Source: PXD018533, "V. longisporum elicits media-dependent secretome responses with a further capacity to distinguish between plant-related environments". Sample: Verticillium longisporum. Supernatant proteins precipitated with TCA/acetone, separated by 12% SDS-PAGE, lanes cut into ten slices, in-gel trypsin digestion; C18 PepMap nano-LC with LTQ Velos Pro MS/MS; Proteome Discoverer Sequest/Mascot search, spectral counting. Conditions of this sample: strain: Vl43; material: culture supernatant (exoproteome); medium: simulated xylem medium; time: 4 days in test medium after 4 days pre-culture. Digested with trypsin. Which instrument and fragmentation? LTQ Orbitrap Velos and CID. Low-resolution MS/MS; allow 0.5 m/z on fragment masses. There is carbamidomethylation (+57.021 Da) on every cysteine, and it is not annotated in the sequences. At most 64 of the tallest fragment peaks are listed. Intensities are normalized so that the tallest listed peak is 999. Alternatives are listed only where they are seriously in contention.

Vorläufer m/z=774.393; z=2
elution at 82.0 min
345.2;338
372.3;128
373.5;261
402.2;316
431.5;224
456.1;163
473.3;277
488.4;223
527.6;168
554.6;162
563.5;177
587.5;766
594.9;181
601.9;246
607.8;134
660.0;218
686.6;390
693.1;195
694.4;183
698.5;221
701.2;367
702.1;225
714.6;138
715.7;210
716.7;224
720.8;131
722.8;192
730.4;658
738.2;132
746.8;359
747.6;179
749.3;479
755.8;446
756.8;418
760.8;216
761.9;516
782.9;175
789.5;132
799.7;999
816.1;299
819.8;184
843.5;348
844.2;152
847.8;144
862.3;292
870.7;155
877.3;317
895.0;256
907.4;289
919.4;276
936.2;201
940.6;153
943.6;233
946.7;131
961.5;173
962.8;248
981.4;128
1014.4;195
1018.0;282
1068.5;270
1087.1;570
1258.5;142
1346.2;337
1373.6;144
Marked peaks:
- b4 or y3, 345.2
- y4, 402.2
- y5, 473.3
- y6, 587.5
- y7, 686.6
- b8, 749.3
- y8, 799.7
- b9, 862.3
- y9, 870.7
- b10-H2O, 943.6
- b10, 961.5
- b15, 1373.6
Putative IDs:
* ASEGADFALVNAGGIR, probability 0.99
Molecular formula: C66H106N20O23; Observed mass: 1546.771 Da; Stretches of unproven order: A1-F7, G13-I15